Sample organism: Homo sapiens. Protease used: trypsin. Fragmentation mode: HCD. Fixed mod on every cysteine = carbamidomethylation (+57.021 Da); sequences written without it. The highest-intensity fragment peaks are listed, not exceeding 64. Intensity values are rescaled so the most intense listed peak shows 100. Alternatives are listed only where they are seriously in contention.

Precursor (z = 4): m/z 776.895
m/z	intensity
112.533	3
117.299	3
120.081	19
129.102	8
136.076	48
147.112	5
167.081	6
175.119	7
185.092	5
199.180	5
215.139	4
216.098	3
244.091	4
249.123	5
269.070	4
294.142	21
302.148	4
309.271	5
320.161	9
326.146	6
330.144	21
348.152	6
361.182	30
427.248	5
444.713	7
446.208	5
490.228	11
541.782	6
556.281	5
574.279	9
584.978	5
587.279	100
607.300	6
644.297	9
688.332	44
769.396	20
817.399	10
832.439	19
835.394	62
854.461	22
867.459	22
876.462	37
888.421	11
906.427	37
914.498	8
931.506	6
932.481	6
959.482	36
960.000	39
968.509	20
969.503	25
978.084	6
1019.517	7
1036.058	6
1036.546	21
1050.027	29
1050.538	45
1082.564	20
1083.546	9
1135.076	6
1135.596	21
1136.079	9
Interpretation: NGRVEIIANDQGNRITPSYVAFTPEGER as its M+1 isotope (90%)
Modified residues: none
Calculated mass: 3102.5483 Da
Share of listed intensity explained: 69%
Protein match: Endoplasmic reticulum chaperone BiP (HSPA5, P11021)
Location: 47-74
Taxon: Homo sapiens
Precursor neutral mass: 3103.551 Da (M+1 peak)
Residues the ladder does not order: N1-V4, I6-D10, Q11-R14, I15-T16, P17-S18, G26-E27
Fragment assignments: immonium F at 120.081, immonium Y at 136.076, int. PS-18 at 167.081, y1 at 175.119, int. PS at 185.092, int. IT at 215.139, int. DQ-28 at 216.098, int. DQ at 244.091, int. FT at 249.123, y5^2 at 294.142, int. AFT-18 at 302.148, int. AFT at 320.161, y3 at 361.182, b4 at 427.248, y8-18^2 at 444.713, y4 at 490.228, b10^2 at 541.782, b5 at 556.281, y5 at 587.279, y6 at 688.332, b14^2 at 769.396, y7-18 at 817.399, y7 at 835.394, b16-18^2 at 867.459, b16^2 at 876.462, y8-18 at 888.421, y8 at 906.427, b18-18^2 at 959.482, b18-17^2 at 960.000, b18^2 at 968.509, b19^2 at 1050.027, b10 at 1082.564, b21^2 at 1135.076